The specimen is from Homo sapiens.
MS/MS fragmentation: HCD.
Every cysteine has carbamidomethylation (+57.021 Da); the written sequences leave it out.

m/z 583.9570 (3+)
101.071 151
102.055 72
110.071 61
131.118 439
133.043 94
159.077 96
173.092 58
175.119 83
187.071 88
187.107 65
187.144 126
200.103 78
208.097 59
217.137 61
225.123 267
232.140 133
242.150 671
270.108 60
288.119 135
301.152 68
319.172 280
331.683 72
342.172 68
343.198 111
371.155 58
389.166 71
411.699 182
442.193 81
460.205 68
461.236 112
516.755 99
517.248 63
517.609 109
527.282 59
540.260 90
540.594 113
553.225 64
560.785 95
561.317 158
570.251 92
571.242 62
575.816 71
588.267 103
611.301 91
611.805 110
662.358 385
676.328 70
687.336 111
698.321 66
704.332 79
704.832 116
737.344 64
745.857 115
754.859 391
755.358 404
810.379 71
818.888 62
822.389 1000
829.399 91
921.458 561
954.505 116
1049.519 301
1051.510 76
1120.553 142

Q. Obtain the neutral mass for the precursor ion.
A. Subtract 1.00728 from the m/z and multiply the result by 3: 1748.849 Da.

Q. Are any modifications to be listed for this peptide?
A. No, there is none to report.

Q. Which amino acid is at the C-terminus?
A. Asparagine (N)

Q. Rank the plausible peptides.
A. IQTGETAQVCTKSGRN, almost certain

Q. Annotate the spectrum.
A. 101.071 [immonium Q], 102.055 [immonium E], 133.043 [immonium C(cam)], 159.077 [internal-TG], 173.092 [internal-TA], 187.071 [internal-GE], 200.103 [internal-AQ], 225.123 [b2-NH3], 242.150 [b2], 270.108 [internal-TGE-H2O], 288.119 [internal-TGE], 301.152 [internal-TAQ], 331.683 [y6^2+], 343.198 [b3], 389.166 [internal-TGET], 411.699 [y7^2+], 461.236 [y8^2+], 560.785 [y10^2+], 561.317 [y5], 611.301 [y11^2+], 611.805 [y11^2+ isotope], 662.358 [y6], 704.332 [y13^2+], 704.832 [y13^2+ isotope], 745.857 [y14-H2O^2+], 754.859 [y14^2+], 755.358 [y14^2+ isotope], 810.379 [y15-NH3^2+], 818.888 [y15^2+], 822.389 [y7], 829.399 [b8], 921.458 [y8], 1049.519 [y9], 1120.553 [y10]

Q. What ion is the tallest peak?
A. The peak at m/z 822.389 belongs to y7, i.e. the last 7 residues (CTKSGRN), charge 1+.

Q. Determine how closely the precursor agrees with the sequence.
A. The m/z calculates to 583.9565, so the error is +0.9 ppm.